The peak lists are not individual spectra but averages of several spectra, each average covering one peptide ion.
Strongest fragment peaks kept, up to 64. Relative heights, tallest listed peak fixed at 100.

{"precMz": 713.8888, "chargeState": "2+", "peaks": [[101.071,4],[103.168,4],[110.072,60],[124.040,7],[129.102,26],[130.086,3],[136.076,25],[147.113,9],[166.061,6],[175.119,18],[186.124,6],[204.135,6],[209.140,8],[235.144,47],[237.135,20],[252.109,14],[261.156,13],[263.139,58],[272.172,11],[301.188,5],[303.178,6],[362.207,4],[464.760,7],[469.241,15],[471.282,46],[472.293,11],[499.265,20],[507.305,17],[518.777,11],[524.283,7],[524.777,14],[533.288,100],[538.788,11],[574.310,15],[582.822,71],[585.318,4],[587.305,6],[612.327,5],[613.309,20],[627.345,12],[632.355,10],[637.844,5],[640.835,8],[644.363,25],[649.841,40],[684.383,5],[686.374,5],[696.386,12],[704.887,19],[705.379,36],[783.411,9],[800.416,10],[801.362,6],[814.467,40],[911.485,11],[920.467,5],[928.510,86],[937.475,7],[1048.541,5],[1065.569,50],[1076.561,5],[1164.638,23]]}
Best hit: YVVHNVAHRFGK
Probability correct: 99%
Theoretical neutral mass: 1425.7630 Da
Explained intensity: 76%
Cleavages seen: 10 of 11
Taxon: Escherichia coli
Order not fixed by the main ion series: V6-A7
Peak identities:
immonium H 110.072
y1-H2O 129.102
y1-NH3 130.086
immonium Y 136.076
y1 147.113
y2-H2O 186.124
y2 204.135
internal VH-CO 209.140
a2 235.144
internal VH 237.135
internal HN 252.109
b2 263.139
b3 362.207
y8++ 464.760
b4 499.265
y4 507.305
y9-NH3++ 524.777
y9++ 533.288
b9++ 538.788
y10-NH3++ 574.310
y10++ 582.822
a5 585.318
b10++ 612.327
b5 613.309
y11++ 632.355
b11++ 640.835
y5 644.363
parent-H2O++ 704.887
parent-NH3++ 705.379
b7 783.411
y7 814.467
y8-NH3 911.485
b8 920.467
y8 928.510
y9-NH3 1048.541
y9 1065.569
y10 1164.638

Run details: Sample organism: Escherichia coli. Fragmentation technique: HCD.